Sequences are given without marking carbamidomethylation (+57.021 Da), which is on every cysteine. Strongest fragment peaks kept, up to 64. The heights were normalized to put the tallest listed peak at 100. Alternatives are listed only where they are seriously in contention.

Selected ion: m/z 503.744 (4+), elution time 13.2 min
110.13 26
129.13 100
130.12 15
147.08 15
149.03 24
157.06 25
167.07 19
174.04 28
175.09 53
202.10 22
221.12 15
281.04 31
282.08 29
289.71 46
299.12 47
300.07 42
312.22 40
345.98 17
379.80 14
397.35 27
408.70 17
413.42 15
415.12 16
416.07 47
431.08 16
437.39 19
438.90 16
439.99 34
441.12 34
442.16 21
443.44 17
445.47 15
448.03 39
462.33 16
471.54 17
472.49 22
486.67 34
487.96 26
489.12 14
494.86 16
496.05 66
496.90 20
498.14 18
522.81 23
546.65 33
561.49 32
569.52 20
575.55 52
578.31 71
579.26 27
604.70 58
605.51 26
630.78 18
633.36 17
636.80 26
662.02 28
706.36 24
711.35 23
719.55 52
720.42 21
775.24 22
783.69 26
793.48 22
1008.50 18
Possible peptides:
- NSSSAKDNSINTSKHEHR, probability 99%
Molecular formula: C79H130N30O32
Calculated mass: 2010.9467 Da
Explained intensity: 47%
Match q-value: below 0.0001
Order not shown by the fragments: N1-S2, N8-S9
Peaks accounted for: y1 at 175.09, y2 at 312.22, y3 at 441.12, y3^2+ at 221.12, y4 at 578.31, y4^2+ at 289.71, y5 at 706.36, y6 at 793.48, y6^2+ at 397.35, y7^2+ at 448.03, y8 at 1008.50, y9^2+ at 561.49, y11^2+ at 662.02, y12^2+ at 719.55, y13^2+ at 783.69, y13^3+ at 522.81, y14^3+ at 546.65, b2 at 202.10, b7^2+ at 345.98, b9-H2O^2+ at 437.39, a2 at 174.04, y1-H2O or y2^2+ at 157.06, y15^3+ or b6 at 575.55, y10^2+ or y16^3+ at 604.70, imm. H at 110.13, y4 13C at 579.26

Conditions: The biological material was derived from Mus musculus. Enzyme: trypsin. Fragments were measured at unit resolution, so match them within 0.5 m/z.